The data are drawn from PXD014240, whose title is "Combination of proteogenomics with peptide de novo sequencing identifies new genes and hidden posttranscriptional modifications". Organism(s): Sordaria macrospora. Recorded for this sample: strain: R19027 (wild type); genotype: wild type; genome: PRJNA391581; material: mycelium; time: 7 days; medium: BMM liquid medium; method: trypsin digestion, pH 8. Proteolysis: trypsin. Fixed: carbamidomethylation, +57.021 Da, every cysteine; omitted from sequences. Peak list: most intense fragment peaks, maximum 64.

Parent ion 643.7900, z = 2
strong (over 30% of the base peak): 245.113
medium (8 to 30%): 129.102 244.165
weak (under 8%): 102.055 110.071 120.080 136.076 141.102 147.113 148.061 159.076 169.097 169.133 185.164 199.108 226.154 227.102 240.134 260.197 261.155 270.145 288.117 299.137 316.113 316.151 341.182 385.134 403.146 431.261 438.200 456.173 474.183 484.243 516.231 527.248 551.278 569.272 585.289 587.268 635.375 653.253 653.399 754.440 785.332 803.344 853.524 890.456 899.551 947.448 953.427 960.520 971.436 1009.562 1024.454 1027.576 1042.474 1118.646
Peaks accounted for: y1 at 148.061, y2 at 245.113, y3 at 316.151, y5 at 484.243, y6 at 585.289, b2 at 159.076, b3 at 288.117, b4 at 403.146, b5 at 474.183, b6 at 587.268, b8 at 803.344, b10 at 971.436, b11 at 1042.474, y2-H2O at 227.102, b4-H2O at 385.134, b5-H2O at 456.173, b8-H2O at 785.332, b10-H2O at 953.427, b11-H2O at 1024.454, internal PA-CO at 141.102, internal PA at 169.097, internal TP at 199.108, internal PAA at 240.134, internal TPA at 270.145, internal AED at 316.113, internal TPAA at 341.182, E immonium at 102.055
Candidates: {"SAEDALDTPAAPE": "secure, 99%"}
PTMs: none | Molecular formula: C53H83N13O24 | Theoretical neutral mass: 1285.5674 Da | Protein match: Calpain catalytic domain-containing protein (SMACR_04079, A0A8S8ZMG9) | Protein positions: 152-164 | Organism: Sordaria macrospora | Stretches of unproven order: S1-A2, P9-A10